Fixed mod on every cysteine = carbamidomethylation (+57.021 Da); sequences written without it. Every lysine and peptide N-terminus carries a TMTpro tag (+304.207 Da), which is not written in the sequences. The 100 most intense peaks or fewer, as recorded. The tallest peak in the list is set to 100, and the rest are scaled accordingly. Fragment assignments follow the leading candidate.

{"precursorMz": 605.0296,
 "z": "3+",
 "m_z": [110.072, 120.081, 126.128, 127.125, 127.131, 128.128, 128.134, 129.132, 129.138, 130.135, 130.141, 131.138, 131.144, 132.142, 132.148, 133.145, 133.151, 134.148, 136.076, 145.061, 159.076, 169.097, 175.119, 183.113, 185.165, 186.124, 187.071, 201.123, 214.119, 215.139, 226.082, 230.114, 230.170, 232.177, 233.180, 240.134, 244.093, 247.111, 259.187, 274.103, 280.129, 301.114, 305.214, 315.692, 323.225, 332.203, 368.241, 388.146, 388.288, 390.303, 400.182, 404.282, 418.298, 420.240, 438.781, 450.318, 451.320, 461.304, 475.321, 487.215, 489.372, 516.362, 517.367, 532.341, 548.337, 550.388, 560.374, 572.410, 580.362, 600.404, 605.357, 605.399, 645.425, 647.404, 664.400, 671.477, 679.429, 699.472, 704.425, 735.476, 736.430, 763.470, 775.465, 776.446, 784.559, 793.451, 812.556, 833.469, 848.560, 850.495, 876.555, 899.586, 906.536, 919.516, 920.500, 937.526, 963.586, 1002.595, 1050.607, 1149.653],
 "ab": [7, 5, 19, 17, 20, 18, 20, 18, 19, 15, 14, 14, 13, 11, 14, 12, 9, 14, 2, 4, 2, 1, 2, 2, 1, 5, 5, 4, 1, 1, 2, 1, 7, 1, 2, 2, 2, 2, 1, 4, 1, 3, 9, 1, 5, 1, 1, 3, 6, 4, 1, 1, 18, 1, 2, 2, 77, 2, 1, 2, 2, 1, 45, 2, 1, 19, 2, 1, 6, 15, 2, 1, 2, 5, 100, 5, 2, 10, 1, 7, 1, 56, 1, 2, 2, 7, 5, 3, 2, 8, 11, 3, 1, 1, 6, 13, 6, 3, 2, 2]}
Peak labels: y1 at 451.320, y2 at 550.388, y5 at 850.495, y6 at 937.526, y7 at 1050.607, b1 at 418.298, b2 at 517.367, b3 at 664.400, b4 at 763.470, b5 at 876.555, b6 at 963.586, b8 at 1149.653, y3-NH3 at 647.404, y4-H2O at 775.465, y4-NH3 at 776.446, y5-NH3 at 833.469, y6-H2O at 919.516, y6-NH3 at 920.500, b3-CH4SO at 600.404, b4-CH4SO at 699.472, b5-CH4SO at 812.556, b6-CH4SO at 899.586, b7-H2O at 1002.595, a1 at 390.303, a2 at 489.372, a4 at 735.476, a5 at 848.560, internal-SG at 145.061, internal-GE-CO at 159.076, internal-LS-H2O at 183.113, internal-NV-CO at 186.124, internal-GE at 187.071, internal-LS at 201.123, internal-NV at 214.119, internal-EN-H2O at 226.082, internal-EN at 244.093, internal-VM(+15.99) at 247.111, internal-SGE at 274.103, internal-GEN at 301.114, internal-SGEN at 388.146, internal-GENV at 400.182, tag ion at 305.214, reporter at 126.128, reporter at 127.125, reporter at 127.131, reporter at 128.128, reporter at 128.134, reporter at 129.132, reporter at 129.138, reporter at 130.135, reporter at 130.141, reporter at 131.138, reporter at 131.144, reporter at 132.142, reporter at 132.148, reporter at 133.145, reporter at 133.151, reporter at 134.148
First choice: LVM(+15.99)VLSGENVK
How sure: 0.99
Alternatives: nothing close
Precursor mass error: -0.3 ppm; Cleavages seen: 9 of 10; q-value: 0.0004; Protein match: NADH dehydrogenase [ubiquinone] iron-sulfur protein 2, mitochondrial (NDUFS2, A0A9F2KV97); Taxon: Python bivittatus; Precursor neutral mass: 1812.067 Da

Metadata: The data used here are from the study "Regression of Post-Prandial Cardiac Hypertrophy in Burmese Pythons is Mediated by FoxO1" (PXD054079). The sample material stems from Python bivittatus. Peptides were generated by digestion with trypsin. Run on Q Exactive HF-X. Multiply charged fragments may be listed at their singly charged m/z, since the data were charge-deconvoluted.